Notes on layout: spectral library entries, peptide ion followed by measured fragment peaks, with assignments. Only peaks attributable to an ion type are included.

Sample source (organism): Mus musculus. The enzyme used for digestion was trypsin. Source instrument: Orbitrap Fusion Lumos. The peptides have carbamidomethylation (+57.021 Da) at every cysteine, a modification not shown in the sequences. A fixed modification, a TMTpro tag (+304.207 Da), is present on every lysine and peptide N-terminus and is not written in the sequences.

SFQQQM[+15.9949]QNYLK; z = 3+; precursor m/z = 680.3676
> 120.080  202 = Imm-F
> 136.075  149 = Imm-Y
> 257.124  65 = int. QQ
> 276.100  63 = int. QM[+15.9949]
> 305.214  582 = tag ion
> 392.246  345 = b1+
> 451.319  999 = y1+
> 511.319  116 = a2+
> 521.303  81 = b2-H2O+
> 539.314  554 = b2+
> 564.403  436 = y2+
> 639.377  155 = a3+
> 667.372  575 = b3+
> 727.465  199 = y3+
> 795.430  334 = b4+
> 841.509  70 = y4+
> 923.487  214 = b5+
Conf.: secure, 99%

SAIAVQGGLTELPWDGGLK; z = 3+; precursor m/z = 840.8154
> 159.091  87 = Imm-W
> 183.148  76 = int. LP-CO
> 186.087  58 = int. QG
> 197.128  97 = int. LT-H2O
> 211.143  51 = int. LP
> 215.138  45 = int. LT
> 228.133  58 = int. VQ
> 231.097  63 = int. TE
> 243.108  123 = int. QGG
> 256.143  96 = int. PW-CO
> 284.139  57 = int. PW
> 305.214  216 = tag ion
> 392.246  70 = b1+
> 399.165  72 = int. PWD
> 451.319  655 = y1+
> 463.283  145 = b2+
> 538.805  44 = y7++
> 548.371  73 = a3+
> 564.402  128 = y2+
> 576.366  399 = b3+
> 619.407  49 = a4+
> 621.424  115 = y3+
> 647.403  999 = b4+
> 678.445  282 = y4+
> 718.476  77 = a5+
> 746.471  879 = b5+
> 793.473  224 = y5+
> 874.530  277 = b6+
> 931.550  208 = b7+
> 979.551  61 = y6+
> 988.572  340 = b8+
> 1076.603  474 = y7+
> 1331.747  70 = b11+
Conf.: secure, 99%

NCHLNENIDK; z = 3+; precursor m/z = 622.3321
> 110.071  482 = Imm-H
> 200.139  30 = int. LN-CO
> 226.082  36 = int. NE-H2O
> 228.134  44 = int. LN
> 244.092  61 = int. NE
> 298.096  40 = int. CH
> 305.214  293 = tag ion
> 357.174  46 = int. LNE
> 358.135  45 = int. NEN
> 419.256  240 = b1+
> 451.319  372 = y1+
> 472.240  88 = b5++
> 548.335  42 = y2-H2O+
> 551.292  310 = a2+
> 566.346  270 = y2+
> 579.287  625 = b2+
> 679.429  54 = y3+
> 688.351  999 = a3+
> 716.345  623 = b3+
> 793.472  54 = y4+
> 801.434  32 = a4+
> 829.429  121 = b4+
> 922.512  27 = y5+
> 1036.556  41 = y6+
> 1072.514  101 = b6+
Conf.: secure, 99%